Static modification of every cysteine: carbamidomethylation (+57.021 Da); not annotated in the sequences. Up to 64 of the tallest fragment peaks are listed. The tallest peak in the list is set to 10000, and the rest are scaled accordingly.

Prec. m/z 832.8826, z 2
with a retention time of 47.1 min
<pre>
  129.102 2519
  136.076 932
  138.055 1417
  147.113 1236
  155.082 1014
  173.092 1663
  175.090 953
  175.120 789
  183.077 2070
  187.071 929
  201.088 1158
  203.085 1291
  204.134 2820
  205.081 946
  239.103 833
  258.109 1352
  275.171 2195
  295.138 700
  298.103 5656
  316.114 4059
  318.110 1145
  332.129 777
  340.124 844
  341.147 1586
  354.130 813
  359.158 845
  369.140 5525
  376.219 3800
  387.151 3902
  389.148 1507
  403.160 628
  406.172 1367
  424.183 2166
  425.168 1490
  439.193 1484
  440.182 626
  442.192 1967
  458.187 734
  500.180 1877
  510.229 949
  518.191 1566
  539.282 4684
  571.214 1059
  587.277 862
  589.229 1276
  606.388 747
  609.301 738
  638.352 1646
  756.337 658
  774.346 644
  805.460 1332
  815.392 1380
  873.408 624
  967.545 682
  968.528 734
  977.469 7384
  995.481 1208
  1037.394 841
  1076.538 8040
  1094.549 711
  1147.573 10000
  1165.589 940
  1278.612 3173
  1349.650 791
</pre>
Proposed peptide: EADAMAVD[Dehydrated]GGQVYTAGK, probability 85%; else another sequence or form, probability 15%
PTMs: dehydration on D8; Chemical formula: C70H109N19O26S; Share of listed intensity explained: 73%; Backbone bonds with an ion: 12 of 16; Residues the ladder does not order: E1-A2, D8-Q11
Fragment matches: 1147.573 is y12 | 1076.538 is y11 | 977.469 is y10 | 298.103 is b3-H2O | 369.140 is b4-H2O | 539.282 is y5 | 316.114 is b3 | 387.151 is b4 | 376.219 is y4 | 1278.612 is y13 | 204.134 is y2 | 129.102 is y1-H2O | 275.171 is y3 | 183.077 is b2-H2O | 500.180 is b5-H2O | 173.092 is a2 | 638.352 is y6 | 518.191 is b5 | 389.148 is int. ADAM | 258.109 is int. ADA | 203.085 is int. AM | 589.229 is b6 | 147.113 is y1 | 201.088 is b2 | 318.110 is int. DAM | 571.214 is b6-H2O | 175.090 is int. AM-CO | 136.076 is Y immonium | 187.071 is int. AD | 359.158 is a4 | 340.124 is int. D[Dehydrated]GGQ | 1349.650 is y14

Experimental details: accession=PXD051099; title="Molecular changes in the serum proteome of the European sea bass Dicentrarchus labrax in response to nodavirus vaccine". The sample material stems from Dicentrarchus labrax. Serum proteins run briefly into SDS-PAGE, excised as a single band, trypsin digested; peptides separated by reverse-phase nanoLC (Vanquish Neo) and analysed label-free on an Orbitrap Exploris 480. Digest: trypsin. Mass spectrometer used: Orbitrap Exploris 480.